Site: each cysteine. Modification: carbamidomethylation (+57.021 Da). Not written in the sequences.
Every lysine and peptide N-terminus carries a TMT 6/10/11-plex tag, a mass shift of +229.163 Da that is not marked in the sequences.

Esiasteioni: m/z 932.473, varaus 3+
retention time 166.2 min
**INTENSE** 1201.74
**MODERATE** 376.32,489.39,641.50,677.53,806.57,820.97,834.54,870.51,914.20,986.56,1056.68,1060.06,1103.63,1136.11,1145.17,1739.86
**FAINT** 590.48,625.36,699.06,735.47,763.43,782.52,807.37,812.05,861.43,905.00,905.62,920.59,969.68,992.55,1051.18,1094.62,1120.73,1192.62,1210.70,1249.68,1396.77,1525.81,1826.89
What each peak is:
376.32	y1
489.39	y2
590.48	y3
625.36	b9(2+)
677.53	y4
699.06	b10(2+)
735.47	b4
763.43	b11(2+)
806.57	y5
807.37	y5 M+1
812.05	b12-18(2+)
820.97	b12(2+)
834.54	b5
861.43	b13-18(2+)
870.51	b13(2+)
905.00	b14-18(2+)
914.20	b14(2+)
969.68	y6
986.56	b15-18(2+)
992.55	b7
1051.18	b16-18(2+)
1056.68	y7
1060.06	b16(2+)
1094.62	b17-18(2+)
1103.63	b17(2+) or b8-17
1120.73	b8
1145.17	b18-18(2+)
1201.74	b19-18(2+)
1210.70	b19(2+)
1249.68	b9
1396.77	b10
1525.81	b11
1739.86	b13
1826.89	b14
Putative IDs:
1. VYDQVGTQEFEDVSYESTLK	very high
Modifications: only the fixed ones
Elemental formula: C119[13C]8H193N25[15N]2O43
Monoisotopic mass: 2794.3955 Da
Explained intensity: 91%
Bond coverage: 15 of 19
Source protein: Thimet oligopeptidase (THOP1, P52888)
Location: 47-66
Observed mass: 2794.397 Da
Order taken from the database: V1-Q4, G6-T7

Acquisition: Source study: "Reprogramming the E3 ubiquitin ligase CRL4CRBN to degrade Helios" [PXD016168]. Taxonomy: Homo sapiens. Experimental condition: run type: fraction series; strain: Jurkat; material: cells; health: T-cell acute lymphoblastic leukemia cell line; time: 4 hours; tmt channels: vehicle (DMSO) x3, ALV1 1 µM, ALV2 1 µM; fraction: 13. Cleavage enzyme: trypsin. Acquisition details: instrument Orbitrap Fusion Lumos, fragmentation CID. Fragment masses are of low resolution, good to about 0.5 m/z.